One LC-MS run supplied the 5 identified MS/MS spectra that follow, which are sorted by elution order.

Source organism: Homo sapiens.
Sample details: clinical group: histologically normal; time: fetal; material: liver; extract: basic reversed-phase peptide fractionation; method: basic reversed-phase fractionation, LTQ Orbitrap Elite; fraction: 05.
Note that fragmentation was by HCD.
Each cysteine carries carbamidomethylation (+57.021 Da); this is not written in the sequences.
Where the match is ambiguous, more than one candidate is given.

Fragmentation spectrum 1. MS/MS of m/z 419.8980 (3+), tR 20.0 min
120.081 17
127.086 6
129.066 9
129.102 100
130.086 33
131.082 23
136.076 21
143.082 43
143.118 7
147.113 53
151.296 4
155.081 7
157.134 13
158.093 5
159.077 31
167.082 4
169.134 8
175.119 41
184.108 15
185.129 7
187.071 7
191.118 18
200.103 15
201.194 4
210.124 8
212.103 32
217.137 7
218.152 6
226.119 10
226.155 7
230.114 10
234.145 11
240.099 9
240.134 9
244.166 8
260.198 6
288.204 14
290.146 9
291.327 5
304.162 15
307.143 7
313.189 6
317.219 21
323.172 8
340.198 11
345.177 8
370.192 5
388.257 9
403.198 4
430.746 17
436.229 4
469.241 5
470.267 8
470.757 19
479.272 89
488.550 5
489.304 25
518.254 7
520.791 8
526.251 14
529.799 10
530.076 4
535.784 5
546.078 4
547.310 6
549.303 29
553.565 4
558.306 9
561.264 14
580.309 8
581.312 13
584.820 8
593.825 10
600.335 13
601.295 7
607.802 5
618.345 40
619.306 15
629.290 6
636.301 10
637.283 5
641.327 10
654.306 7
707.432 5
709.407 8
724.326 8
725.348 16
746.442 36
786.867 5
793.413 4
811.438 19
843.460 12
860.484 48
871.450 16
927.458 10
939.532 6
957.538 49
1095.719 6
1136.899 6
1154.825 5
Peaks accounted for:
- y1 +K, 147.113
- y2 +L, 260.198
- y3 +G, 317.219
- y4 +A, 388.257
- y5 +T, 489.304
- y6 +E, 618.345
- y7 +K, 746.442
- y8 +N, 860.484
- y8²⁺, 430.746
- y9 +P, 957.538
- y9²⁺, 479.272
- y10²⁺ +T, 529.799
- y11²⁺ +G, 558.306
- y12²⁺ +A, 593.825
- b2 +AA, 143.082
- b3 +G, 200.103
- y1-H2O, 129.102
- y1-NH3, 130.086
- y6-H2O, 600.335
- y8-NH3, 843.460
- y9-H2O, 939.532
- y9-H2O²⁺, 470.267
- y9-NH3²⁺, 470.757
- y10-H2O²⁺, 520.791
- y11-H2O²⁺, 549.303
- y12-H2O²⁺, 584.820
- internal AG, 129.066
- internal GT-CO, 131.082
- internal GT, 159.077
- internal PN-CO, 184.108
- internal PN, 212.103
- internal AGT, 230.114
- internal PNK, 340.198
- internal PNKE, 469.241
- internal PNKETA, 641.327
Interpretation: AAGTPNKETAGLK [0.99]
Calculated monoisotopic mass: 1256.6725 Da
Precursor error: -0.2 ppm
Share of listed intensity explained: 60%
Neutral mass: 1256.672 Da

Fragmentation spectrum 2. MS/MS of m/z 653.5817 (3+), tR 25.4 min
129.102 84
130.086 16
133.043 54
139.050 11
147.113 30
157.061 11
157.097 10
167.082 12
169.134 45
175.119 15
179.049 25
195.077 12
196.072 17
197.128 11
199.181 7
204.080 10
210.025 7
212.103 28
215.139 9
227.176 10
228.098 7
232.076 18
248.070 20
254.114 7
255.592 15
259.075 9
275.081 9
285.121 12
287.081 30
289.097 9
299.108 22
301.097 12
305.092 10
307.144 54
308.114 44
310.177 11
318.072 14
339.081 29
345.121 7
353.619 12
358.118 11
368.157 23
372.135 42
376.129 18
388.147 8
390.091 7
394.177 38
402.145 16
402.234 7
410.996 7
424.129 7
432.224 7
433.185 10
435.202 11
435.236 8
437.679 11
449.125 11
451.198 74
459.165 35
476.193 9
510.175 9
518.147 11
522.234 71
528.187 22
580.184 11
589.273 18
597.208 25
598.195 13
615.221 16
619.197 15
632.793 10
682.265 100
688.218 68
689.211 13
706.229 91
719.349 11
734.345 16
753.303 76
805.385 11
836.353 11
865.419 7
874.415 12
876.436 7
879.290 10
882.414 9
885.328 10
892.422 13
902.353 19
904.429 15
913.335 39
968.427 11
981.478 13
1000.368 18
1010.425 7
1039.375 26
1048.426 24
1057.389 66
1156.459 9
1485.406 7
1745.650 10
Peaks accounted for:
- y1 +K, 147.113
- y2 +C, 307.144
- y3 +S, 394.177
- y4 +G, 451.198
- y5 +A, 522.234
- y6 +C, 682.265
- y7 +A, 753.303
- y8 +C, 913.335
- y9 +S, 1000.368
- y10 +G, 1057.389
- y11 +V, 1156.459
- b2 +PN, 212.103
- b3 +C, 372.135
- b4 +S, 459.165
- b5 +C, 619.197
- b6 +S, 706.229
- b8 +PV, 902.353
- y1-H2O, 129.102
- y1-NH3, 130.086
- y4-H2O, 433.185
- y10-H2O, 1039.375
- b2-NH3, 195.077
- b6-H2O, 688.218
- b8-NH3, 885.328
- internal VG, 157.097
- internal PV-CO, 169.134
- internal PV, 197.128
- internal CA-CO, 204.080
- internal CA, 232.076
- internal CS, 248.070
- internal NC, 275.081
- internal GSC-H2O, 287.081
- internal CAG, 289.097
- internal GSC, 305.092
- internal CSP, 345.121
- internal GSCA, 376.129
- Imm-C(cam), 133.043
Interpretation: PNCSCSPVGSCACAGSCK [0.99]
Calculated monoisotopic mass: 1957.7209 Da
Precursor error: +1.2 ppm
Share of listed intensity explained: 61%
Neutral mass: 1957.723 Da

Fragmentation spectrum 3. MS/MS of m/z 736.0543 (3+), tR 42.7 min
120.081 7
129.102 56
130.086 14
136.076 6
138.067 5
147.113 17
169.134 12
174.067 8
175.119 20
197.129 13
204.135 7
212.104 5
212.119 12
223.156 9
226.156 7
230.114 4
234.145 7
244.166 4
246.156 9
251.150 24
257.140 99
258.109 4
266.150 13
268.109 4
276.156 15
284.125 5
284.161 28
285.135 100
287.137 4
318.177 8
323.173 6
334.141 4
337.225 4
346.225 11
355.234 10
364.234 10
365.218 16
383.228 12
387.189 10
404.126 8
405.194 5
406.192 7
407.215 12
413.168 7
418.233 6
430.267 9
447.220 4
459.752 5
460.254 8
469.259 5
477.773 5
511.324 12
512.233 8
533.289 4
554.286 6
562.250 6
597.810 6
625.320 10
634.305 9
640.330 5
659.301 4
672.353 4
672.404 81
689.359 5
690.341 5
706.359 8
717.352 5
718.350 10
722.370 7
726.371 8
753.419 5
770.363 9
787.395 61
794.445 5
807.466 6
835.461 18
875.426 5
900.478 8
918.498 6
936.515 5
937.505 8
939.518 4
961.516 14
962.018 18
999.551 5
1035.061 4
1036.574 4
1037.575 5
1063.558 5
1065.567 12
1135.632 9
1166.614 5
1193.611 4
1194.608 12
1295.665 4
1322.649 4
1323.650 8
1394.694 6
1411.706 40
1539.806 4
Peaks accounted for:
- y1 +K, 147.113
- y2 +G, 204.135
- y3 +N, 318.177
- y4 +E, 447.220
- y5 +D, 562.250
- y6 +K, 690.341
- y7 +P, 787.395
- y8 +I, 900.478
- y9 +V, 999.551
- y13, 1411.706
- y13²⁺, 706.359
- y14 +K, 1539.806
- y18²⁺, 961.516
- y19²⁺ +F, 1035.061
- b2 +HF, 285.135
- y1-H2O, 129.102
- y1-NH3, 130.086
- y7-NH3, 770.363
- y13-NH3, 1394.694
- a2, 257.140
- internal PVS-H2O, 266.150
- internal PGE, 284.125
- internal PVS, 284.161
- internal PVSV, 383.228
- internal PGEE, 413.168
- internal PVSVK, 511.324
- internal PGEEV, 512.233
- internal PGEEVI, 625.320
- Imm-F, 120.081
- y18²⁺ M+1, 962.018
Interpretation: HFPVSVKPGEEVIPKDENGK [0.99]
Calculated monoisotopic mass: 2205.1430 Da
Precursor error: -0.9 ppm
Share of listed intensity explained: 50%
Neutral mass: 2205.141 Da

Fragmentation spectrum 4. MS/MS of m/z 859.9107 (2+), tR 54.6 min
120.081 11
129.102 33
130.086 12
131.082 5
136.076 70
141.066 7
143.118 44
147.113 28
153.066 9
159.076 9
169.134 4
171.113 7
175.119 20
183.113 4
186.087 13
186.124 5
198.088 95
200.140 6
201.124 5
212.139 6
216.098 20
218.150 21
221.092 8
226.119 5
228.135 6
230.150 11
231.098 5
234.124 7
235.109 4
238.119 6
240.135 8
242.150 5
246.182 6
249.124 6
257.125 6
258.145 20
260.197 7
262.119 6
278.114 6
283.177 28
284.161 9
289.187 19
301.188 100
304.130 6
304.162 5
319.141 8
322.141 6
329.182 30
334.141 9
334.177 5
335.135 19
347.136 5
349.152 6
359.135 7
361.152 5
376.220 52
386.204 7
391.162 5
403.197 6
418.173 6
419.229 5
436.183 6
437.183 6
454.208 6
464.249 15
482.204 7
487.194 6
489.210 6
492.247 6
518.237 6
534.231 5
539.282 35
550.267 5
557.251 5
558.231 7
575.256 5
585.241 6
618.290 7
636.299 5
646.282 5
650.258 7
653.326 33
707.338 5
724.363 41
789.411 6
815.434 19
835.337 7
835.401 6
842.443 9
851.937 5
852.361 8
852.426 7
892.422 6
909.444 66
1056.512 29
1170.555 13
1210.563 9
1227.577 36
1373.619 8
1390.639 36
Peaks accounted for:
- y1 +K, 147.113
- y2 +A, 218.150
- y3 +A, 289.187
- y4 +S, 376.220
- y5 +Y, 539.282
- y6 +N, 653.326
- y7 +A, 724.363
- y8 +Q, 852.426
- y9 +G, 909.444
- y10 +F, 1056.512
- y11 +N, 1170.555
- y12 +G, 1227.577
- y13 +Y, 1390.639
- b2 +AS, 159.076
- b3 +G, 216.098
- b4 +I, 329.182
- b5 +Y, 492.247
- y1-H2O, 129.102
- y1-NH3, 130.086
- y2-H2O, 200.140
- y2-NH3, 201.124
- y6-NH3, 636.299
- y7-NH3, 707.338
- y8-NH3, 835.401
- y9-NH3, 892.422
- y13-NH3, 1373.619
- b2-H2O, 141.066
- b3-H2O, 198.088
- b7-NH3, 646.282
- a2, 131.082
- a4, 301.188
- a5, 464.249
- internal GI-CO, 143.118
- internal GI, 171.113
- internal GQ, 186.087
- internal YG, 221.092
- internal NF-CO, 234.124
- internal SGI-H2O, 240.135
- internal GQA, 257.125
- internal SGI, 258.145
- internal NF, 262.119
- internal NY, 278.114
- internal YSA-H2O, 304.130
- internal GNF, 319.141
- internal YSA, 322.141
- internal GIY, 334.177
- internal YGN, 335.135
- internal ANY, 349.152
- internal ANYS, 436.183
- internal YGNF, 482.204
- Imm-F, 120.081
- Imm-Y, 136.076
Interpretation: ASGIYGNFGQANYSAAK [0.99]
Calculated monoisotopic mass: 1717.8060 Da
Precursor error: +0.5 ppm
Share of listed intensity explained: 76%
Neutral mass: 1717.807 Da

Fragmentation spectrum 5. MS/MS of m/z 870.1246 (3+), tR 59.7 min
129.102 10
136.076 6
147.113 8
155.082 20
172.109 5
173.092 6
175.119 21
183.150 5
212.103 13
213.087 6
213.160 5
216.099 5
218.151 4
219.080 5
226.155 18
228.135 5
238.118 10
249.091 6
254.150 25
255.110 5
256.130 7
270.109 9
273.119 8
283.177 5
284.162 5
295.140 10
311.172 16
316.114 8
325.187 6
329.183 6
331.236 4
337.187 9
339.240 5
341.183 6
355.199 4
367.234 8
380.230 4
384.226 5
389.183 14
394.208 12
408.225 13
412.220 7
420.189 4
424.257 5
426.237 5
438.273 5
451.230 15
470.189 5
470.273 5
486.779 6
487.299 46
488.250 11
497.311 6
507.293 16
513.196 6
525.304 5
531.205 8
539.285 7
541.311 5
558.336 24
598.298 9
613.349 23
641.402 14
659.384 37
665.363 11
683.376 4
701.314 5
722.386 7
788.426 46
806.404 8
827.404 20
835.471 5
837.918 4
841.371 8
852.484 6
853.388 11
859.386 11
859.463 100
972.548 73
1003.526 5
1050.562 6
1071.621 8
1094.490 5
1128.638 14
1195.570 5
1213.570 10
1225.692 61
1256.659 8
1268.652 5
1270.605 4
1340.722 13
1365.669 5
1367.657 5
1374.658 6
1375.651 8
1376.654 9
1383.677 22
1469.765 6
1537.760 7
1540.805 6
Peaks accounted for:
- y1 +R, 175.119
- y4 +PSK, 487.299
- y5 +A, 558.336
- y6 +T, 659.384
- y7 +E, 788.426
- y8 +A, 859.463
- y9 +I, 972.548
- y9²⁺, 486.779
- y10 +V, 1071.621
- y11 +G, 1128.638
- y12 +P, 1225.692
- y12²⁺, 613.349
- y13 +D, 1340.722
- y14 +E, 1469.765
- y15 +A, 1540.805
- b4, 325.187
- b5 +T, 426.237
- b6 +V, 525.304
- b8 +GT, 683.376
- b15, 1268.652
- b16 +D, 1383.677
- b18 +PG, 1537.760
- y4-NH3, 470.273
- y5-NH3, 541.311
- b5-H2O, 408.225
- b6-H2O, 507.293
- b8-H2O, 665.363
- b9-H2O, 722.386
- b10-H2O, 835.471
- b13-H2O, 1050.562
- b16-H2O, 1365.669
- a6, 497.311
- internal GP, 155.082
- internal TA, 173.092
- internal GPG, 212.103
- internal DP, 213.087
- internal VI, 213.160
- internal GTG, 216.099
- internal GLG, 228.135
- internal PGT-H2O, 238.118
- internal PGV, 254.150
- internal PGT, 256.130
- internal DPG, 270.109
- internal AED, 316.114
- internal GTGL, 329.183
- internal PGTV, 355.199
- internal PGVI, 367.234
- internal APSK, 384.226
- internal PGTVG, 412.220
- internal PGVIA, 438.273
Interpretation: LGPGTVGTGLGGTAEDPGVIAETAPSKR [0.99]
Calculated monoisotopic mass: 2607.3504 Da
Precursor error: +0.6 ppm
Share of listed intensity explained: 66%
Neutral mass: 2607.352 Da